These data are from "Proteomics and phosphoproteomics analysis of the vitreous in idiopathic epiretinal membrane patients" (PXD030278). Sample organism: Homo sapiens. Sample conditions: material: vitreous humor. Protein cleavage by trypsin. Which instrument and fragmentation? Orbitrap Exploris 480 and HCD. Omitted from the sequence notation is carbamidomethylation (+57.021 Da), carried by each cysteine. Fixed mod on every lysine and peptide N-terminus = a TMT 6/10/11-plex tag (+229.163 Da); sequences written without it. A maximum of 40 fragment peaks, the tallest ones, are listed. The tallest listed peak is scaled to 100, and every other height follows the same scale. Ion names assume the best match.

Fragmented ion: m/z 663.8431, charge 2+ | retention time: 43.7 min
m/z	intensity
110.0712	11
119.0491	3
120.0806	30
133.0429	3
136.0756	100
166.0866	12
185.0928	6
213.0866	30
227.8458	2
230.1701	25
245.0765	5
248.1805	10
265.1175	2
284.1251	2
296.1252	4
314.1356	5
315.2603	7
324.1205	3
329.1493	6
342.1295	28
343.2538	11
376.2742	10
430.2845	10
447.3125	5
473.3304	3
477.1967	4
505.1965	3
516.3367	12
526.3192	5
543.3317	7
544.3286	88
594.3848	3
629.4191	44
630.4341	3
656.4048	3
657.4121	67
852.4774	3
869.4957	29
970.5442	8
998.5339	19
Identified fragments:
m/z 166.0866: y1 +F
m/z 329.1493: y2 +Y
m/z 343.2538: b1 +I
m/z 430.2845: b2 +S
m/z 544.3286: b3 +N
m/z 657.4121: b4 +I
m/z 869.4957: b6 +PD
m/z 998.5339: b7 +E
m/z 526.3192: b3-H2O
m/z 315.2603: a1
m/z 516.3367: a3
m/z 629.4191: a4
m/z 970.5442: a7
m/z 185.0928: internal PD-CO
m/z 213.0866: internal PD
m/z 245.0765: internal DE
m/z 324.1205: internal PDE-H2O
m/z 342.1295: internal PDE
m/z 120.0806: imm(F)
m/z 136.0756: imm(Y)
m/z 230.1701: tag ion
Potential peptides:
* ISNIPDEYF, probability 0.99
Formula: C59[13C]4H92N11[15N]O19; Bond coverage: 7 of 8; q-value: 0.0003; Neutral mass: 1325.672 Da; Cleavage: one end was not made by the enzyme